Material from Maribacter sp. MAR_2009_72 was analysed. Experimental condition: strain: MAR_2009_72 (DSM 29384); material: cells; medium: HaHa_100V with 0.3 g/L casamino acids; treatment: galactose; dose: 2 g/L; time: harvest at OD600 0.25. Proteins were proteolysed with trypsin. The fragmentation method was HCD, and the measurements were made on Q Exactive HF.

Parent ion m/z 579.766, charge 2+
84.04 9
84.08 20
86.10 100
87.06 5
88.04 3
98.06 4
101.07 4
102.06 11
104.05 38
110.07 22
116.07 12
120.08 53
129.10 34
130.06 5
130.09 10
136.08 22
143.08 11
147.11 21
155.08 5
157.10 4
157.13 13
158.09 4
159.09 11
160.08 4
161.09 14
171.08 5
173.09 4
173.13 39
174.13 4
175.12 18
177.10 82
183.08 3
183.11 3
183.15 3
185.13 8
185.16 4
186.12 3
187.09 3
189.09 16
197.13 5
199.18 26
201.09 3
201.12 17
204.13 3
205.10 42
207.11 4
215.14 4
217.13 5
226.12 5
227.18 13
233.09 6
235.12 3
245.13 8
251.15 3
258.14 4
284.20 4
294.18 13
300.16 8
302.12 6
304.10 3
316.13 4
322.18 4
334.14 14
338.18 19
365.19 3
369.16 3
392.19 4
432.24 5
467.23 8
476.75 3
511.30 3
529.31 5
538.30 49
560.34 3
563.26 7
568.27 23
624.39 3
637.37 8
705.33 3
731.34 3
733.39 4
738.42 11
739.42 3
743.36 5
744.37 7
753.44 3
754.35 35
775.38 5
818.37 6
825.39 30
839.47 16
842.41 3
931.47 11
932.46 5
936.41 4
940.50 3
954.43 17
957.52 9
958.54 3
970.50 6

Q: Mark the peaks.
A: {"84.04": "Imm-E-H2O", "102.06": "Imm-E", "120.08": "Imm-F", "136.08": "Imm-Y", "158.09": "y1-NH3", "159.09": "Imm-W", "175.12": "y1", "177.10": "a2", "187.09": "b2-H2O", "205.10": "b2", "316.13": "b3-H2O", "334.14": "b3", "338.18": "y2", "467.23": "y3", "568.27": "y4", "754.35": "y5", "825.39": "y6", "936.41": "y7-H2O", "954.43": "y7"}

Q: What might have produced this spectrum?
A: GFEAWTEYR
ID confidence: 0.99
Likely also present: STMTTVPFFK (2+, m/z 579.80): y1 147.11, b2 189.09, y2 294.18, y4 538.30, y5 637.37, y6 738.42, y7 839.47